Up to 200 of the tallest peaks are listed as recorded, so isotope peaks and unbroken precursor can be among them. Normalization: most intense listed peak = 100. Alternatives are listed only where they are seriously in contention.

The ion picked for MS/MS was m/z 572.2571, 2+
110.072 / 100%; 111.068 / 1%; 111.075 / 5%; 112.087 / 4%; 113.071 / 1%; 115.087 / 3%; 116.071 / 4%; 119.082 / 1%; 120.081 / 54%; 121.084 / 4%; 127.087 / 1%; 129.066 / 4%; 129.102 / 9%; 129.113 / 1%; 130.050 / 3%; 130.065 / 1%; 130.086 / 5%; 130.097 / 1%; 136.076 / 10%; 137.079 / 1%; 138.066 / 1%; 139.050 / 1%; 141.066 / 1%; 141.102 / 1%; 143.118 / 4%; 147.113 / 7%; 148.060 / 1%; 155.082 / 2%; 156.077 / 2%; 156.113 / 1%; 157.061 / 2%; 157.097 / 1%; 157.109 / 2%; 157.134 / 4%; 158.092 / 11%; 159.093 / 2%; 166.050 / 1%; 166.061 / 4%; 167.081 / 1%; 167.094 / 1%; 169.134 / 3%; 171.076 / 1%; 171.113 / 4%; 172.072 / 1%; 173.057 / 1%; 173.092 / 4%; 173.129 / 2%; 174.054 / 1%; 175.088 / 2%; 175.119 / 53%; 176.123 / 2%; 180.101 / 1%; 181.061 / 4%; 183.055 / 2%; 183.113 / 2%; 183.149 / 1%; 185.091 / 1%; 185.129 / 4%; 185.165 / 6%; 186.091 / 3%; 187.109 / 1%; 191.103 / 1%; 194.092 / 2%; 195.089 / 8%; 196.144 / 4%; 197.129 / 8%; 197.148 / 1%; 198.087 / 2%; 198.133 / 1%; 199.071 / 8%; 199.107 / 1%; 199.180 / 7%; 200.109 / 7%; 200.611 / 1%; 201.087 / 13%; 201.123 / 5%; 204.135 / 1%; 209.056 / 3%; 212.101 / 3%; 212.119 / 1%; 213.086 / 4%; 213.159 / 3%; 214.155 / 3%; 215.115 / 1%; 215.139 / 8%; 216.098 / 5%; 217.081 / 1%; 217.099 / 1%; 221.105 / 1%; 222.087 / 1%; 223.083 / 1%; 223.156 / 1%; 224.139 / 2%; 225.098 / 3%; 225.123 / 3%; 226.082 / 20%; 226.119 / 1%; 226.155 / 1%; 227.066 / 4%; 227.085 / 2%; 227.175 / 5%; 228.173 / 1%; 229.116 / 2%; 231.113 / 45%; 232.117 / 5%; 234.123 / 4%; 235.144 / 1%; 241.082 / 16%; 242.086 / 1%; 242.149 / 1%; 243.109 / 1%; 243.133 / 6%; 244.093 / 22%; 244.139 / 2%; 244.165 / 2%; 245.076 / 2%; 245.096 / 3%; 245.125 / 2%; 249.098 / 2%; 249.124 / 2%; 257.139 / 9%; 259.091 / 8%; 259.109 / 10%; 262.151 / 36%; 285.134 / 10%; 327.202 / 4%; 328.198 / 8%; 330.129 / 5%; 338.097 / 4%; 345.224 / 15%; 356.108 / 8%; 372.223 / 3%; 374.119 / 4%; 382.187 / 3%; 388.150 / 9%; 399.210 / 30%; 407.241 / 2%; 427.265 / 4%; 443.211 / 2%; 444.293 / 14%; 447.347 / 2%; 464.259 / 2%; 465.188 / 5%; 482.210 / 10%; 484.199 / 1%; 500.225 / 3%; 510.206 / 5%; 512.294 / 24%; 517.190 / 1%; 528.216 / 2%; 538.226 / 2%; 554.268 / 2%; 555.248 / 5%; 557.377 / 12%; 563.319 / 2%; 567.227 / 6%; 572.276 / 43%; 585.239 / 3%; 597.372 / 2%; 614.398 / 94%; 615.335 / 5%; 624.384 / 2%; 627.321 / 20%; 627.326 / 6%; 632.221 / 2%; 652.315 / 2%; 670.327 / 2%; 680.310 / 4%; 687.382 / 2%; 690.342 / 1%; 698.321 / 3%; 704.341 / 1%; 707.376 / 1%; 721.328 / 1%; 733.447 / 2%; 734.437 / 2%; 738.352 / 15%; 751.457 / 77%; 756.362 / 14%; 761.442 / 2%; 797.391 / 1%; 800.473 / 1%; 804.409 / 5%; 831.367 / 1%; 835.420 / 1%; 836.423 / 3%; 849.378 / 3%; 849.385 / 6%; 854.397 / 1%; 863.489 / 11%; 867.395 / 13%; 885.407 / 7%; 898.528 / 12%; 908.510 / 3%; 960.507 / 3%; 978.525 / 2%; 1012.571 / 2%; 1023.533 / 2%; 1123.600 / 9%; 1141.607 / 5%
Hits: {"(pyro)-QFEEDLHSR": "very strong, 99%"}
Chemical formula: C49H70N14O18 | Precursor mass error: +0.3 ppm | Bonds covered: 7 of 8 | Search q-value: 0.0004 | Residues the ladder does not order: Q1-F2
Interpreted peaks:
110.072  imm. H
111.075  imm. H 13C
112.087  imm. R-NH3
120.081  imm. F
121.084  imm. F 13C
129.113  imm. R
157.109  y1-H2O
158.092  y1-NH3
175.119  y1
176.123  y1 13C
201.123  int DL-CO
217.081  int ED-CO
225.098  int HS
227.066  int ED-H2O
229.116  int DL
231.113  a2
232.117  a2 13C
241.082  int EE-H2O
242.086  int EE-H2O 13C
244.139  y2-H2O
245.076  int ED
245.125  y2-NH3
259.091  int EE
259.109  b2
262.151  y2
356.108  int EED-H2O
374.119  int EED
382.187  y3-NH3
388.150  b3
399.210  y3
443.211  y7²⁺
512.294  y4
517.190  b4
627.321  y5
632.221  b5
738.352  y6-H2O
756.362  y6
867.395  y7-H2O
885.407  y7

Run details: Organisms in this study: Spodoptera frugiperda and Trichoplusia ni. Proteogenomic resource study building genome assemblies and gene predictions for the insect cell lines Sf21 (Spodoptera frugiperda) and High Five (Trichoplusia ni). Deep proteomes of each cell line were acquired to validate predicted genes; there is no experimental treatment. Conditions of this sample: strain: Sf21; material: cells; extract: tryptic peptides, high pH reversed-phase prefractionated; method: MaxQuant Andromeda peak list, HCD FTMS. The protein sample was treated with trypsin for digestion. Fragment peaks have been charge-reduced to 1+ wherever their charge could be determined.